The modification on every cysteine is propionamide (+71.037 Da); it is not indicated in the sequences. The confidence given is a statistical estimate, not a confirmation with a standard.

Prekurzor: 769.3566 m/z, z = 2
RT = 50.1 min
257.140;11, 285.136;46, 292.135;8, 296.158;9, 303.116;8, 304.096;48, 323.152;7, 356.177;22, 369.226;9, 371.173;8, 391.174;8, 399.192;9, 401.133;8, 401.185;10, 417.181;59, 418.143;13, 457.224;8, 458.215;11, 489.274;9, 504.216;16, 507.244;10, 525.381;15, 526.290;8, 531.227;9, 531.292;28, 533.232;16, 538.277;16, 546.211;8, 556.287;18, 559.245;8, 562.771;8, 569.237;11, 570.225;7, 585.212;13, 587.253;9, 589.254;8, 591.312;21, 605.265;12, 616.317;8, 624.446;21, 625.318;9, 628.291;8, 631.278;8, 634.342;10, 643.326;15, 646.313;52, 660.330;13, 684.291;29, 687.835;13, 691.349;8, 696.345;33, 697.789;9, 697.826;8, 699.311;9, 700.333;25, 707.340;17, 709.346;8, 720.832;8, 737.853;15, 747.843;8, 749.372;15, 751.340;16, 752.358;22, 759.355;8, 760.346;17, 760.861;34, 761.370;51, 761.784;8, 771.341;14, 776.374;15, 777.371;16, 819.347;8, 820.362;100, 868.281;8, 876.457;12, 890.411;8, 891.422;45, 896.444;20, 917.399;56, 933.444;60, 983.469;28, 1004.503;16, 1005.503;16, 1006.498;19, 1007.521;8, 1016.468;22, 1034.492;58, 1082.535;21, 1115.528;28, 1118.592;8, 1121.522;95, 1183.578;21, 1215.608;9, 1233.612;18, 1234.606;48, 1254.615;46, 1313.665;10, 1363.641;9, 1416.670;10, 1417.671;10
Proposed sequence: CELSTLCDGGELR
Estimated probability: 0.99
Theoretical neutral mass: 1536.6912 Da
Bond coverage: 8 of 12
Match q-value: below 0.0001
Precursor neutral mass: 1536.699 Da
Stretches of unproven order: G9-R13
Fragment ions: y7 = 820.362, y10 = 1121.522, y8 = 933.444, b3 = 417.181, y9 = 1034.492, y6 = 646.313, b2 = 304.096, y11 = 1234.606, y5 = 531.292, b6-H2O = 700.333, y9-H2O = 1016.468, p-H2O^2+ = 760.346, b4 = 504.216, b5 = 605.265, y8-H2O^2+ = 458.215, y12 = 1363.641, b5-H2O = 587.253

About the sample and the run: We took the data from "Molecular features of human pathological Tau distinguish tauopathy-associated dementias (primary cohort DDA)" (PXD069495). Taxon: Homo sapiens. Conditions of this sample: material: cerebral cortex; clinical group: chronic traumatic encephalopathy; extract: sarkosyl-insoluble fraction. Digestion: trypsin. For these measurements the instrument was timsTOF Pro.